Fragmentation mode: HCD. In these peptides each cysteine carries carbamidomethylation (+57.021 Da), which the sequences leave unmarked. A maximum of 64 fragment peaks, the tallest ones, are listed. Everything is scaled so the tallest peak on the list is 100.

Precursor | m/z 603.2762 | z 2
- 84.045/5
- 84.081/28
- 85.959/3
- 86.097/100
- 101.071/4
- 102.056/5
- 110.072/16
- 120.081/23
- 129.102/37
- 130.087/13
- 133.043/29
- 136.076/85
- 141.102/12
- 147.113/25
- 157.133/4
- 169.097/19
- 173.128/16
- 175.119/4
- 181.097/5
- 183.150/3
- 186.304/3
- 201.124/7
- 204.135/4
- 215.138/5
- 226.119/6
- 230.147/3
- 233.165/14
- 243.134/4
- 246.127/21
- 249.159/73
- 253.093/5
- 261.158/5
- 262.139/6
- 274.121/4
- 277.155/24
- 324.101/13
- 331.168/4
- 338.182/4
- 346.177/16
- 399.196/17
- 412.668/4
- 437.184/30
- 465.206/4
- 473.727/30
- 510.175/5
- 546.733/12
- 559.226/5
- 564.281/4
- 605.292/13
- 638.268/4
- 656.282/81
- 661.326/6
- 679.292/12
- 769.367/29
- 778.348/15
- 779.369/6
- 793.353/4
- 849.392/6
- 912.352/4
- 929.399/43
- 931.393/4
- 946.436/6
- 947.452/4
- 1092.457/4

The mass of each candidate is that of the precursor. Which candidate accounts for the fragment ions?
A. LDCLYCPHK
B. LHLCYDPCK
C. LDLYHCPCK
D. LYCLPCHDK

D, peptide LYCLPCHDK. Matching b and y ions: 3 for A, 3 for B, 3 for C and 12 for D.

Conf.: 0.99
Annotated peaks: 147.11 is y(1)+ +K | 262.14 is y(2)+ +D | 399.20 is y(3)+ +H | 559.23 is y(4)+ +C | 656.28 is y(5)+ +P | 769.37 is y(6)+ +L | 929.40 is y(7)+ +C | 465.21 is y(7)++ | 1092.46 is y(8)+ +Y | 546.73 is y(8)++ | 277.16 is b(2)+ +LY | 437.18 is b(3)+ +C | 129.10 is y(1)-H2O+ | 130.09 is y(1)-NH3+ | 638.27 is y(5)-H2O+ | 249.16 is a(2)+ | 246.13 is int CL-CO | 253.09 is int HD | 274.12 is int CL | 324.10 is int YC | 510.18 is int PCHD | 84.08 is immonium K-NH3 | 86.10 is immonium L/I | 110.07 is immonium H | 133.04 is immonium C(cam) | 136.08 is immonium Y